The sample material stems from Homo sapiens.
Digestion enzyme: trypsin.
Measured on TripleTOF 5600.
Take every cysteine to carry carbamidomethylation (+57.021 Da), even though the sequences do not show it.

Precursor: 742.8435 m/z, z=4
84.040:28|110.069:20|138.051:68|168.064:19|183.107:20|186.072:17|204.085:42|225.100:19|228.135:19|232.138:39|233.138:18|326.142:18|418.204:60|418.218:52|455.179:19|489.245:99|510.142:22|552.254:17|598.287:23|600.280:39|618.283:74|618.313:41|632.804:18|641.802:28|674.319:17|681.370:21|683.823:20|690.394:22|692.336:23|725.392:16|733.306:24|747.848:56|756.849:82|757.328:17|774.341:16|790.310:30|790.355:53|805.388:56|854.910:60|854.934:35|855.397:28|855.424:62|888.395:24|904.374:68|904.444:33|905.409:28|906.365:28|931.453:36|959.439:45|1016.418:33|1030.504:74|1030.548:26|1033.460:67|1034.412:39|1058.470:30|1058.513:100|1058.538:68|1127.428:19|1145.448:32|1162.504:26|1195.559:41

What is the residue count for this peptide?
Number of residues: 27.

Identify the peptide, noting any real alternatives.
FPDREENAVHSTEPVVQENGDEAGEGR (0.99)

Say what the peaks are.
110.069: imm H; 232.138: y2; 418.204: y4; 489.245: y5; 598.287: b10 2+; 600.280: y6-H2O; 618.283: y6; 632.804: b11-H2O 2+; 641.802: b11 2+; 683.823: b12-NH3 2+; 692.336: b12 2+; 733.306: y7; 747.848: b13-H2O 2+; 756.849: b13 2+; 757.328: b6-NH3; 774.341: b6; 854.910: b15 2+; 888.395: b7; 904.374: y9; 904.444: b16 2+; 959.439: b8; 1016.418: y10-NH3; 1030.504: a9; 1058.470: b9; 1162.504: y22 2+; 1195.559: b10

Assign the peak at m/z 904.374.
The ion observed at m/z 904.374 is y9. It represents the last 9 residues (NGDEAGEGR), charge 1+.